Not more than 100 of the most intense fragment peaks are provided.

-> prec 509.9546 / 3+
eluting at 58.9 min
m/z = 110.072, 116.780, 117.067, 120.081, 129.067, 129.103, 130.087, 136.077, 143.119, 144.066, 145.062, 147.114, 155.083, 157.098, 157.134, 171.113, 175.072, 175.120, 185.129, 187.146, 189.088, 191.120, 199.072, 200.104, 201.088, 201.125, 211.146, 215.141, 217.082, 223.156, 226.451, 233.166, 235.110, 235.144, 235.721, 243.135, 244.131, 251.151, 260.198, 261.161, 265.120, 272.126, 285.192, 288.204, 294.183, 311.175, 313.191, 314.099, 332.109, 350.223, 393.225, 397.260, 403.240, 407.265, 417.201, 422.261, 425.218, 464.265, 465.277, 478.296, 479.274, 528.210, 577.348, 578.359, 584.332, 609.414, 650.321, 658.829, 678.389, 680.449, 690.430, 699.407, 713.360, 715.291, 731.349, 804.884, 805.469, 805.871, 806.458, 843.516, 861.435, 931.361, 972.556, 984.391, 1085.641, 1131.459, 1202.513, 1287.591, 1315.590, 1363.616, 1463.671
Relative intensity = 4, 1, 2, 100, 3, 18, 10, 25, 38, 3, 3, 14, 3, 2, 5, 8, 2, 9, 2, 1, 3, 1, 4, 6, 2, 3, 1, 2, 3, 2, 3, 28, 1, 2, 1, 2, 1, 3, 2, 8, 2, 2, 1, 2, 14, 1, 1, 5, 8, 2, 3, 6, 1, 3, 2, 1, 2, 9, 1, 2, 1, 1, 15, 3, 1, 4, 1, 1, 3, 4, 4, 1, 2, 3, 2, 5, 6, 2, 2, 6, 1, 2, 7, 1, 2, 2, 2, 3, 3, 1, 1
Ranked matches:
1) SGVGAAIEYAVLHLK, probability 0.99
Mods: none; Calculated monoisotopic mass: 1526.8457 Da; Precursor error: -2.4 ppm; Share of listed intensity explained: 22%; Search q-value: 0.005; Termini: one end was not made by the enzyme
Annotated peaks:
- 147.114: y1
- 260.198: y2
- 397.260: y3
- 609.414: y5
- 680.449: y6
- 843.516: y7
- 422.261: y7²⁺
- 972.556: y8
- 1085.641: y9
- 145.062: b2
- 244.131: b3
- 129.103: y1-H2O
- 130.087: y1-NH3
- 425.218: b6-H2O
- 117.067: a2
- 110.072: Imm-H
- 136.077: Imm-Y

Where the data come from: The digestion used trypsin. Fragmentation = HCD.